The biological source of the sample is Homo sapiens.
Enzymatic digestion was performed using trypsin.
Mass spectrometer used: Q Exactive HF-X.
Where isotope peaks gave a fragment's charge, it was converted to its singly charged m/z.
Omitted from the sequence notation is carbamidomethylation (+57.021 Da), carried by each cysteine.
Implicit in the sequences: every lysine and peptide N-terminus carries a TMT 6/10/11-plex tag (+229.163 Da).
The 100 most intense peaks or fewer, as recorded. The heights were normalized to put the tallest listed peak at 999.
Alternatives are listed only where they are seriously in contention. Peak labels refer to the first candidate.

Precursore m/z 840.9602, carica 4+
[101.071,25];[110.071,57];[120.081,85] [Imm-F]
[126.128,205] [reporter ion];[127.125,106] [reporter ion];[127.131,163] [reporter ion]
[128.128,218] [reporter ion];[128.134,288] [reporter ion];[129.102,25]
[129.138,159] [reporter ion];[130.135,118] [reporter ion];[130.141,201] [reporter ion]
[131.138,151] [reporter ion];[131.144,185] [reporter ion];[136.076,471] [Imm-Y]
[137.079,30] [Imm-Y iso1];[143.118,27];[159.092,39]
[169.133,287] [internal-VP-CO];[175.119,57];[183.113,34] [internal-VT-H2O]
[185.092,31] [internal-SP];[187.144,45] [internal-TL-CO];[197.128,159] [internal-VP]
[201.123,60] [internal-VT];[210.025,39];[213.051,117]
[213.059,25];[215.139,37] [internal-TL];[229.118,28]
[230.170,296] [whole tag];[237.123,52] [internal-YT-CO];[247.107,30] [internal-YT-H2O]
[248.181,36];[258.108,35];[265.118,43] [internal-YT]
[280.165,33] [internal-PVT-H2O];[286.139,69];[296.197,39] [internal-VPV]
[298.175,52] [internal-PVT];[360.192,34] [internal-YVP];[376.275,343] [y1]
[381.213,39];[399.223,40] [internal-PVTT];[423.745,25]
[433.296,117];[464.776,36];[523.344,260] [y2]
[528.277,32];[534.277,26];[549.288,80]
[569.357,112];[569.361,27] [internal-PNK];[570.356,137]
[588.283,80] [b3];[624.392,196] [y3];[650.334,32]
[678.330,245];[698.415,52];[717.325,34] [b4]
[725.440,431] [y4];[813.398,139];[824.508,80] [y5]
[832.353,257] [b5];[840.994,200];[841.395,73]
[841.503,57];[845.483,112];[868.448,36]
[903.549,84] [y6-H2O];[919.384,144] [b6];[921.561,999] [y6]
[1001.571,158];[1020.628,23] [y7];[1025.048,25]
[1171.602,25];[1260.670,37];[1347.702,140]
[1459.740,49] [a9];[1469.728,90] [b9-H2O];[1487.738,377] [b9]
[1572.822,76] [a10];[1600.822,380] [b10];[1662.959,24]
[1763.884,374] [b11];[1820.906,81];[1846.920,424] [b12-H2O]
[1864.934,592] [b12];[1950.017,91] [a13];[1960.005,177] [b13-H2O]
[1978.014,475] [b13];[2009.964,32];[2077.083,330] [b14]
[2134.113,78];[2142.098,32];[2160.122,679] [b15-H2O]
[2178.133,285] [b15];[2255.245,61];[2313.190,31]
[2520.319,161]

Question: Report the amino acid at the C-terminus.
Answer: Lysine [K].

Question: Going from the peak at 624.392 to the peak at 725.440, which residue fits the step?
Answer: Subtraction gives 101.048, which matches the residue mass of threonine (T) (101.048).

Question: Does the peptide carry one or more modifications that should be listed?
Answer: No reportable modification.

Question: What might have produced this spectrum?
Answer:
  NEDEDSPNKLYTLVTYVPVTTFK 0.99

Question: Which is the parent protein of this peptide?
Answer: Large ribosomal subunit protein eL31 (RPL31, P62899), residues 93 to 115.

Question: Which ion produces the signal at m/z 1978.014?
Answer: The signal at m/z 1978.014 is annotated b13: the first 13 residues (NEDEDSPNKLYTL), charge 1+.

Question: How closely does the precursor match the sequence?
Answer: Calculation gives m/z 840.9600, hence an error of +0.2 ppm.

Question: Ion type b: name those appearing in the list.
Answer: b3, b4, b5, b6, b9, b10, b11, b12, b13, b14 and b15.